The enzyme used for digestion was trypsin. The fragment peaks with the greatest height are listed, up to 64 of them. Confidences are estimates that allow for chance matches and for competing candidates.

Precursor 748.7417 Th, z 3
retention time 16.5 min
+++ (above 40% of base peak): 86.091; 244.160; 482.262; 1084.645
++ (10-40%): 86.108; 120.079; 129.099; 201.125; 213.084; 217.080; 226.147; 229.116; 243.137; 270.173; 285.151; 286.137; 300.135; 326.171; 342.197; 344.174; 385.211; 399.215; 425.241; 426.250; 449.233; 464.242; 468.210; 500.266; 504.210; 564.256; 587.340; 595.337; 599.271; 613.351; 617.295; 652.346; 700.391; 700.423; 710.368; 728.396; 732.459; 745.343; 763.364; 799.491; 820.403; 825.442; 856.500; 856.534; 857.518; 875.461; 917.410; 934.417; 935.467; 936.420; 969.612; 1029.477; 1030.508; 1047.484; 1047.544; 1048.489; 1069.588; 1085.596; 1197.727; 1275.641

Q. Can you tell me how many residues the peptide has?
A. It has 21 residues.

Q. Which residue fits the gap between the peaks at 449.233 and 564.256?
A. A residue mass of 115.027, that of aspartate (D), matches the observed gap of 115.023.

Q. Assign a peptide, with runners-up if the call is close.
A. LSFTDAQGNIIDLGVIETIPK
Probability correct: 0.99

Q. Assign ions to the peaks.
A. 587.340 [y5]; 700.423 [y6]; 799.491 [y7]; 856.500 [y8]; 969.612 [y9]; 1084.645 [y10]; 1197.727 [y11]; 201.125 [b2]; 449.233 [b4]; 564.256 [b5]; 763.364 [b7]; 934.417 [b9]; 1275.641 [b12]; 342.197 [y6-17(2+)]; 617.295 [b6-18]; 745.343 [b7-18]; 917.410 [b9-17]; 385.211 [DLGV internal]; 120.079 [imm(F)]

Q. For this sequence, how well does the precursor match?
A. That is an error of -0.7 ppm, since the calculated m/z is 748.7422.